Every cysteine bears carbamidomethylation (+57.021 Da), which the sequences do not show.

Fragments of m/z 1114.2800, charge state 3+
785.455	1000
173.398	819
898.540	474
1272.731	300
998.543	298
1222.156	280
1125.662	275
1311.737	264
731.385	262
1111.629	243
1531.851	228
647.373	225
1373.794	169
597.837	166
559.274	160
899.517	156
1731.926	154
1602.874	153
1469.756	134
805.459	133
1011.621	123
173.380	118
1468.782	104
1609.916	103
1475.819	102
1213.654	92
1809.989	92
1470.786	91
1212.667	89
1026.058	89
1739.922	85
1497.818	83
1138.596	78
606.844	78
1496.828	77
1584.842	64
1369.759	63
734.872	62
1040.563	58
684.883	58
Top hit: RVNVFDPAVLTVGQIEAGTTFNIIPELATVR
Confidence: confident
Lower-ranked matches: none in contention
Modified residues: none | Elemental formula: C151H246N40O45 | Intensity explained: 71% | Bonds covered: 16 of 30 | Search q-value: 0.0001 | Measured neutral mass: 3339.818 Da | Stretches of unproven order: R1-D6, P7-V9, G18-T19, P25-R31
Identified fragments:
y7: 785.455
y8: 898.540
y11: 1272.731
b9: 998.543
b23++: 1222.156
y10: 1125.662
b12: 1311.737
b6: 731.385
b10: 1111.629
y14: 1531.851
b12-H2O++: 647.373
y12: 1373.794
b11-H2O++: 597.837
y16: 1731.926
y15: 1602.874
b15++: 805.459
y9: 1011.621
b15: 1609.916
b23-NH3++: 1213.654
b17: 1809.989
b11: 1212.667
b20-H2O++: 1026.058
b11++: 606.844
b14: 1496.828
b13++: 684.883

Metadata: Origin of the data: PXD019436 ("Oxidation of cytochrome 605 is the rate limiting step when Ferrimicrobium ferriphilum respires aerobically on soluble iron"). Source species: Ferrimicrobium acidiphilum DSM 19497. Experimental condition: run type: fraction series; strain: DSM 19497; material: cells; fraction: basic reverse phase fraction 05. Cleaved with trypsin. These are HCD spectra acquired on Orbitrap Fusion.